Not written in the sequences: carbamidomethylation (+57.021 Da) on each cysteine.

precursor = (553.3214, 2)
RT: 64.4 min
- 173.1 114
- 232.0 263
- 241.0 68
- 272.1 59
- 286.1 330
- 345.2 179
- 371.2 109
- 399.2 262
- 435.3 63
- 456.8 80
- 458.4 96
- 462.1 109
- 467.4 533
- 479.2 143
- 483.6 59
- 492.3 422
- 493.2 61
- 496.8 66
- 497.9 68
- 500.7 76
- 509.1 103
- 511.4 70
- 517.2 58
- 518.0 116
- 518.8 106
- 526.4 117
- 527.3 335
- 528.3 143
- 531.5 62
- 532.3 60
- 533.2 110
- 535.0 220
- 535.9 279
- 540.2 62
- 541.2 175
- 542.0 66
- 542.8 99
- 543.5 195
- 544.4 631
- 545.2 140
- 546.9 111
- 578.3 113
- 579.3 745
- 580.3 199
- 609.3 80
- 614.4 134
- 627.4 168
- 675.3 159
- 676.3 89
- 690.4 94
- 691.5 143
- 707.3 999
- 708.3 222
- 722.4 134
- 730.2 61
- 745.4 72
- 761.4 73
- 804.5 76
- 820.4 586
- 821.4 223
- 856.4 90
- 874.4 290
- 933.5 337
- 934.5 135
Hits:
1) TALLQSFLGR - confident, 99%
Modified residues: none | Molecular formula: C50H84N14O14 | Calculated monoisotopic mass: 1104.6291 Da | Precursor error: -0.8 ppm | Bonds covered: 7 of 9 | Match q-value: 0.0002 | Order not fixed by the main ion series: T1-A2, G9-R10
Peak labels: {"173.1": "b2", "232.0": "y2", "286.1": "b3", "345.2": "y3", "371.2": "a4", "399.2": "b4", "467.4": "y8(2+)", "492.3": "y4", "493.2": "y4 isotope", "527.3": "b5", "528.3": "b5 isotope", "544.4": "prec-18(2+)", "579.3": "y5", "580.3": "y5 isotope", "614.4": "b6", "707.3": "y6", "708.3": "y6 isotope", "761.4": "b7", "820.4": "y7", "821.4": "y7 isotope", "856.4": "b8-18", "874.4": "b8", "933.5": "y8", "934.5": "y8 isotope"}

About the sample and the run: Protein digestion was performed with trypsin. Fragmentation: CID. MS2 resolution: low (0.5 m/z tolerance).